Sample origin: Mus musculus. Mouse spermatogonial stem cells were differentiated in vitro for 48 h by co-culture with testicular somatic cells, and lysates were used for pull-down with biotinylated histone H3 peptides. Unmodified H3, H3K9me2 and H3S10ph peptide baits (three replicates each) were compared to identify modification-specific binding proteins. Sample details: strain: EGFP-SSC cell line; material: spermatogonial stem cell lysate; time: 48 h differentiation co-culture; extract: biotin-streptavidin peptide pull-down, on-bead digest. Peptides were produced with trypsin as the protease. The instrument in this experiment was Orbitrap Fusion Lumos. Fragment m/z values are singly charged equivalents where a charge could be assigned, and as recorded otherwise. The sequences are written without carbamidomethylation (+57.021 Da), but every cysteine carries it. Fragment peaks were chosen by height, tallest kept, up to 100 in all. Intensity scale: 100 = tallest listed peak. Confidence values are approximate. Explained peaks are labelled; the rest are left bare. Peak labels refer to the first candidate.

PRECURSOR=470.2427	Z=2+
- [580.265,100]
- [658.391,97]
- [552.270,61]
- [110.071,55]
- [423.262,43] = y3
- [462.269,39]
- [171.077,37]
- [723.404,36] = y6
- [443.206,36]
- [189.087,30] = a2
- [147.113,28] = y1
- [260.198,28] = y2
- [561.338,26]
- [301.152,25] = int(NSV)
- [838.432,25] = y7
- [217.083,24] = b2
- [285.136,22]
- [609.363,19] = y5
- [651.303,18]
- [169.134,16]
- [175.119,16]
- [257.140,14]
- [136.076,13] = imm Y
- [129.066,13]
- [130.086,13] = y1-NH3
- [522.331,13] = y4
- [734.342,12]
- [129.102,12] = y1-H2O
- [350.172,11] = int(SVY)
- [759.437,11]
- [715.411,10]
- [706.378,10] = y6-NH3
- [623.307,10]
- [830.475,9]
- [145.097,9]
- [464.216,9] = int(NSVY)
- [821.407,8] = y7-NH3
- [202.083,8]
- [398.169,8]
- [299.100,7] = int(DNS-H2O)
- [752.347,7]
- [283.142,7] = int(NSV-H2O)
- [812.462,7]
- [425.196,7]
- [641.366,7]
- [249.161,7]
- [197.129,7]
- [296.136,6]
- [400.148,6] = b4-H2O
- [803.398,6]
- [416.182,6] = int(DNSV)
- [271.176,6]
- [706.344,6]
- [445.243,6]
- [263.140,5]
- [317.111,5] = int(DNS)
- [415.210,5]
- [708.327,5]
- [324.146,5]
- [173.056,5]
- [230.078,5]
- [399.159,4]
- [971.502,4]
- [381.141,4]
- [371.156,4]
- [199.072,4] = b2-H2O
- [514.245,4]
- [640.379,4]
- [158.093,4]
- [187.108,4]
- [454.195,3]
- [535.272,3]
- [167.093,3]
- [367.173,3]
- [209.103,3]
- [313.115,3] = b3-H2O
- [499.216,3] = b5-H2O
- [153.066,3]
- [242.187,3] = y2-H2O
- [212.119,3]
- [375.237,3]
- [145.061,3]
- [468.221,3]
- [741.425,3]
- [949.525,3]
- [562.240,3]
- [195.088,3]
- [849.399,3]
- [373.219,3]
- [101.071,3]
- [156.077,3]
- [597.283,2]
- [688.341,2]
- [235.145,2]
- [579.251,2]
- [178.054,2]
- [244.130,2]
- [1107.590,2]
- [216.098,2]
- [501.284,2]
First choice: TDNSVYLK 99%
Monoisotopic mass: 938.4709 Da | Precursor mass error: -0.1 ppm | Source protein: Suppressor of SWI4 1 homolog (Ppan, Q91YU8) | Residues: 91-98 | Organism: Mus musculus